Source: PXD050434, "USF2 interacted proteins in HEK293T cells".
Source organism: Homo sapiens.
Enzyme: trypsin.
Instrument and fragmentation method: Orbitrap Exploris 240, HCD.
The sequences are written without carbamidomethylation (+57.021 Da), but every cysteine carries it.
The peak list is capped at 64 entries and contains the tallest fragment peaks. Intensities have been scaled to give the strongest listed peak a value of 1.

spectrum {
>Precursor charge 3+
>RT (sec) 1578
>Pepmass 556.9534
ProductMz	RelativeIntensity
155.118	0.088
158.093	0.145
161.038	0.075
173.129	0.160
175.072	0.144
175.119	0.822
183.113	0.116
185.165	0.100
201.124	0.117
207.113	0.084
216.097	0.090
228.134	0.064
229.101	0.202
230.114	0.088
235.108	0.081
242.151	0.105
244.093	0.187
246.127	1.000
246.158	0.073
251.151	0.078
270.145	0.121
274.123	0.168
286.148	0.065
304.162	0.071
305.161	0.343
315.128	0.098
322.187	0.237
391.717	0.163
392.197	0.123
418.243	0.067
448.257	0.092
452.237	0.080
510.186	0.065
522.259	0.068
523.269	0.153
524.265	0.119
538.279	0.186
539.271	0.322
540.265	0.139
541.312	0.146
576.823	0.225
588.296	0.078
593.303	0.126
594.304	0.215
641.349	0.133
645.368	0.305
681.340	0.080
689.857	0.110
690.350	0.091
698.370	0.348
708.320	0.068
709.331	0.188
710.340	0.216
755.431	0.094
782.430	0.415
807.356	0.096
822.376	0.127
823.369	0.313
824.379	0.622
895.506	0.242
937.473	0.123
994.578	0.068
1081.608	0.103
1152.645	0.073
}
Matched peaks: {"y1": 175.119, "y3": 418.243, "y5": 645.368, "y6": 782.430, "y6++": 391.717, "y7": 895.506, "y7++": 448.257, "y8": 994.578, "y9": 1081.608, "y9++": 541.312, "y10": 1152.645, "y10++": 576.823, "y11++": 641.349, "y12++": 698.370, "b2": 274.123, "b12++": 690.350, "y1-NH3": 158.093, "y12-NH3++": 689.857, "a2": 246.127, "internal NE-CO": 216.097, "internal LN": 228.134, "internal NE": 244.093, "internal LH": 251.151, "internal NEA": 315.128}
Possible identities:
1. CLNEASVLHNLKDR (prob. 99%)
Mods: only the fixed ones | Molecular formula: C69H117N23O23S | Cleavages seen: 11 of 13 | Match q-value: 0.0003 | Organism: Homo sapiens | Neutral mass: 1667.838 Da